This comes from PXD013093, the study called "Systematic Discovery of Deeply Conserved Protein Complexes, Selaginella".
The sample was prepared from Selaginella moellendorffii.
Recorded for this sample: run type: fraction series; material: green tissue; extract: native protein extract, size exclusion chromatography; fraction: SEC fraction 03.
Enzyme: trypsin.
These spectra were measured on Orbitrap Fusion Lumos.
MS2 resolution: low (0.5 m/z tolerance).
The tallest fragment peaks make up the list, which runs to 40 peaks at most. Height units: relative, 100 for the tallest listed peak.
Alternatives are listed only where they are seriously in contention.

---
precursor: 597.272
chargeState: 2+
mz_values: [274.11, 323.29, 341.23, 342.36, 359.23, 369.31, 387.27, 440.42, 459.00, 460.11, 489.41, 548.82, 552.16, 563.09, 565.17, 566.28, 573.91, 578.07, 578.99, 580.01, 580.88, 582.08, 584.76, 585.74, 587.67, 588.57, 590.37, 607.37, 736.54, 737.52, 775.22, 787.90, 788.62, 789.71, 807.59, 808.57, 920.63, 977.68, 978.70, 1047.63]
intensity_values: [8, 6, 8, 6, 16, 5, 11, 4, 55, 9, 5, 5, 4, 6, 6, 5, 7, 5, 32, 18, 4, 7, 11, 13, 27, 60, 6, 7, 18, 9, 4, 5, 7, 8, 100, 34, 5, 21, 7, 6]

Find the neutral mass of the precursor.
The value is 1192.529 Da, the product of (m/z − 1.00728) and 2.

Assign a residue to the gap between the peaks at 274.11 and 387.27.
The residue matching the gap of 113.16 is leucine or isoleucine (L/I), residue mass 113.08.

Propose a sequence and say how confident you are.
TDGIAEDDMVK (confidence 0.99)

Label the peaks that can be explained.
607.37 [y5] | 736.54 [y6] | 807.59 [y7] | 977.68 [y9] | 489.41 [y9 2+] | 274.11 [b3] | 387.27 [b4] | 587.67 [b6] | 1047.63 [b10] | 590.37 [y5-NH3] | 369.31 [b4-H2O] | 440.42 [b5-H2O] | 359.23 [a4 or y3-H2O] | 588.57 [prec-H2O 2+] | 737.52 [y6 isotope] | 808.57 [y7 isotope] | 978.70 [y9 isotope]